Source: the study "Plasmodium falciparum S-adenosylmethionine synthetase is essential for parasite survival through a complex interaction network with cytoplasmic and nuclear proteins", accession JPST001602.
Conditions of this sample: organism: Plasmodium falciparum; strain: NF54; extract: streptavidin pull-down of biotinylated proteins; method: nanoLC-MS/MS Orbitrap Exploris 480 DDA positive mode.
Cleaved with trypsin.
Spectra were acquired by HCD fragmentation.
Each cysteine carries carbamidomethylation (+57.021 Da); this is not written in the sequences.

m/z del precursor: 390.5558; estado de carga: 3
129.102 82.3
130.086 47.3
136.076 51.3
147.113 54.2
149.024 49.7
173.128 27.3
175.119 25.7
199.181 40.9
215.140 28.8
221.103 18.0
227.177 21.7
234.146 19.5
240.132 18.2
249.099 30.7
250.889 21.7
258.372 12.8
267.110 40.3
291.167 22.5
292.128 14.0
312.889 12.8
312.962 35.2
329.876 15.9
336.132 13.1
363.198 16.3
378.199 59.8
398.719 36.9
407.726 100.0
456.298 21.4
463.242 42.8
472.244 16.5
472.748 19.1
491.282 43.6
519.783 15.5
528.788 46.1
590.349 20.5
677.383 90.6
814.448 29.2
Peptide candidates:
1. ILEHSVLSGSK, probability 0.99
PTMs: none | Calculated mass: 1168.6452 Da | Error: +0.3 ppm | Intensity explained: 70% | Bonds covered: 10 of 10
Matched peaks:
  129.102 y1-H2O
  130.086 y1-NH3
  147.113 y1
  199.181 a2
  227.177 b2
  234.146 y2
  249.099 int EH-H2O
  267.110 int EH
  291.167 y3
  378.199 y4
  398.719 y8-H2O 2+
  407.726 y8 2+
  463.242 y9-H2O 2+
  472.244 y9 2+
  472.748 y9 2+ isotope
  491.282 y5
  519.783 y10-H2O 2+
  528.788 y10 2+
  590.349 y6
  677.383 y7
  814.448 y8